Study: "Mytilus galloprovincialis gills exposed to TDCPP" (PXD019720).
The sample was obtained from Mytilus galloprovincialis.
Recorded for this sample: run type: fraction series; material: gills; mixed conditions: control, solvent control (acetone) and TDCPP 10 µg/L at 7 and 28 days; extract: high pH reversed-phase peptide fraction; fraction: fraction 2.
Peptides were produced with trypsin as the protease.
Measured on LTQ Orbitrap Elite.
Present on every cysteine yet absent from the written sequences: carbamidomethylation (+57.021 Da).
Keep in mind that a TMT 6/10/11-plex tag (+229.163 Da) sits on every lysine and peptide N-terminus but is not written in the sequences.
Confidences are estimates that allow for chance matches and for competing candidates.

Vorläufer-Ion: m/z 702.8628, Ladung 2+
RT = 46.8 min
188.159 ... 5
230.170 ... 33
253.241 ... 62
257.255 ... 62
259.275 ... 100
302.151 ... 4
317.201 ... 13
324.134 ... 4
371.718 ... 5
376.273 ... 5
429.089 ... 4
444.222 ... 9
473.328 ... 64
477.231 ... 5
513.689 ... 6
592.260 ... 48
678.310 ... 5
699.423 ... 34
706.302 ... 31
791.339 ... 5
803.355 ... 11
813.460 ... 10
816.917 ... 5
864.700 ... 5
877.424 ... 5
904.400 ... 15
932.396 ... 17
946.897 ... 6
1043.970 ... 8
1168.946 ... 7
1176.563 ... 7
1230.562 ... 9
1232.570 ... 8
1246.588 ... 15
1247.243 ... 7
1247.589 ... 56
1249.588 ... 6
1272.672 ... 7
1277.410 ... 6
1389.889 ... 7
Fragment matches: 230.170 intact tag, 317.201 b1, 376.273 y1, 473.328 y2, 477.231 b2, 592.260 b3, 678.310 a4, 699.423 y4, 706.302 b4, 803.355 b5, 813.460 y5, 904.400 a6, 932.396 b6
Ranked matches:
1. SCDNPEPK | 0.99
Modified residues: only the fixed ones | Elemental formula: C53[13C]8H99N13[15N]2O20S | Monoisotopic mass: 1403.7121 Da | Share of listed intensity explained: 40% | Backbone bonds with an ion: 7 of 7 | Precursor neutral mass: 1403.711 Da | Residues whose order the peaks leave open: none